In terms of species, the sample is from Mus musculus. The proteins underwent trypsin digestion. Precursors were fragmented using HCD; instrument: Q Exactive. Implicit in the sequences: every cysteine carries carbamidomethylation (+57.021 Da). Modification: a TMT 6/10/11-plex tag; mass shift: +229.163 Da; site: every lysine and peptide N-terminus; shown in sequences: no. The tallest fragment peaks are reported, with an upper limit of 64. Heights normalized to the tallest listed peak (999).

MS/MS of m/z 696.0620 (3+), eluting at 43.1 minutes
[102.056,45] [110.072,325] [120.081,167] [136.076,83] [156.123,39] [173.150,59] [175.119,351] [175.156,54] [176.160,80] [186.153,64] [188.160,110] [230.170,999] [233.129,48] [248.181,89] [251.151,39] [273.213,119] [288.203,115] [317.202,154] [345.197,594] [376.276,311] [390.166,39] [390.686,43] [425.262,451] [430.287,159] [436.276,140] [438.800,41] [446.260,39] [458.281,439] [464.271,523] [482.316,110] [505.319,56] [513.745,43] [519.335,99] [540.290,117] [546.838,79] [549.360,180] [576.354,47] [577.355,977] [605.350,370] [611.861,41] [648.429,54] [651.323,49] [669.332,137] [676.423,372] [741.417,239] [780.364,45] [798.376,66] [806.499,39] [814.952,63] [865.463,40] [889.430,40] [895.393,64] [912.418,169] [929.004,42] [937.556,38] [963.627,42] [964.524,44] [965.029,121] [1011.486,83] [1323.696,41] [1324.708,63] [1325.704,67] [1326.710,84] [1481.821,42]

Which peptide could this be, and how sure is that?
DLFPYEESKE(+14.02)K (confidence 90%)

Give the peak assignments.
102.056 (imm(E)), 120.081 (imm(F)), 136.076 (imm(Y)), 230.170 (intact tag), 317.202 (a1), 345.197 (b1), 376.276 (y1), 390.166 (int(PYE)), 430.287 (a2), 438.800 (y3++), 458.281 (b2), 482.316 (y4++), 519.335 (y2), 546.838 (y5++), 577.355 (a3), 605.350 (b3), 741.417 (y8++), 814.952 (y9++), 865.463 (b5), 963.627 (y4), 1481.821 (y8)

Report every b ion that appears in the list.
b1, b2, b3 and b5.

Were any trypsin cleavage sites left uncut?
1, namely after K9.

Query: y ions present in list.
y1, y2, y3, y4, y5, y8 and y9.